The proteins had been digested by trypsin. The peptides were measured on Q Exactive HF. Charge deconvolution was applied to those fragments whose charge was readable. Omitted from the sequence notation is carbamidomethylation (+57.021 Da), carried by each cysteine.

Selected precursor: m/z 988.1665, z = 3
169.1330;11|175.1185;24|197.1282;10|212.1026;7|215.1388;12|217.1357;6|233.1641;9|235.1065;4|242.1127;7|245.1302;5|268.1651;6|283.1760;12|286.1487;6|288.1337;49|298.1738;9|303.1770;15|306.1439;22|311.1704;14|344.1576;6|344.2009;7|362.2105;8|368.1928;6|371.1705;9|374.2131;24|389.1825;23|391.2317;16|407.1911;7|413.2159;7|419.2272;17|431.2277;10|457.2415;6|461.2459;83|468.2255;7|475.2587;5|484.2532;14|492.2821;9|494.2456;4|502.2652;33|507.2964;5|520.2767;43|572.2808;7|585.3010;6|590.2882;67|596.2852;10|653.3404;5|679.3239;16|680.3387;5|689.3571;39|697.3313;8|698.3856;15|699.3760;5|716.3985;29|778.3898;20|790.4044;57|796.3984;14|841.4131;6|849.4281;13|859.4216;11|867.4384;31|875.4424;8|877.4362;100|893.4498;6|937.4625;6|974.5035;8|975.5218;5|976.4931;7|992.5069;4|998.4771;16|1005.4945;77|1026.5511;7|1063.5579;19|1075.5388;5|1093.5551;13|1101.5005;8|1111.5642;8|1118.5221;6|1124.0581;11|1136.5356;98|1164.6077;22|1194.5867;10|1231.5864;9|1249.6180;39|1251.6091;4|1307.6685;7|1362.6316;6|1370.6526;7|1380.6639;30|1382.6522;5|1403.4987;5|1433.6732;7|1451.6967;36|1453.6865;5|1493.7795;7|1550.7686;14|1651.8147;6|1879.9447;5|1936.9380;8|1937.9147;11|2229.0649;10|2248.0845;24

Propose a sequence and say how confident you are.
{"ASFITPVPGGVGPMTVAMLMQSTVESAQR": "99%"}

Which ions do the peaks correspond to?
169.1330 -> internal-PV-CO; 175.1185 -> y1; 197.1282 -> internal-PV; 212.1026 -> internal-PGG; 215.1388 -> internal-IT; 217.1357 -> internal-ML-CO; 235.1065 -> internal-SF; 245.1302 -> internal-ML; 286.1487 -> y2-NH3; 288.1337 -> b3-H2O; 298.1738 -> internal-TPV; 303.1770 -> y2; 306.1439 -> b3; 311.1704 -> internal-VPGG; 368.1928 -> internal-PGGVG; 374.2131 -> y3; 391.2317 -> a4; 419.2272 -> b4; 461.2459 -> y4; 492.2821 -> a5; 494.2456 -> y9-H2O²⁺; 502.2652 -> b5-H2O; 520.2767 -> b5; 572.2808 -> y5-H2O; 590.2882 -> y5; 689.3571 -> y6; 698.3856 -> b7-H2O; 716.3985 -> b7; 790.4044 -> y7; 859.4216 -> y8-H2O; 877.4362 -> y8; 1005.4945 -> y9; 1026.5511 -> b11; 1118.5221 -> y10-H2O; 1124.0581 -> y22²⁺; 1136.5356 -> y10; 1249.6180 -> y11; 1380.6639 -> y12; 1433.6732 -> y13-H2O; 1451.6967 -> y13; 1493.7795 -> b16-H2O; 1550.7686 -> y14; 1651.8147 -> y15; 1936.9380 -> y18; 2229.0649 -> y22-H2O

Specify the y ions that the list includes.
y1, y2, y3, y4, y5, y6, y7, y8, y9, y10, y11, y12, y13, y14, y15, y18 and y22.

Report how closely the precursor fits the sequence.
The error is +0.5 ppm relative to the theoretical m/z of 988.1660.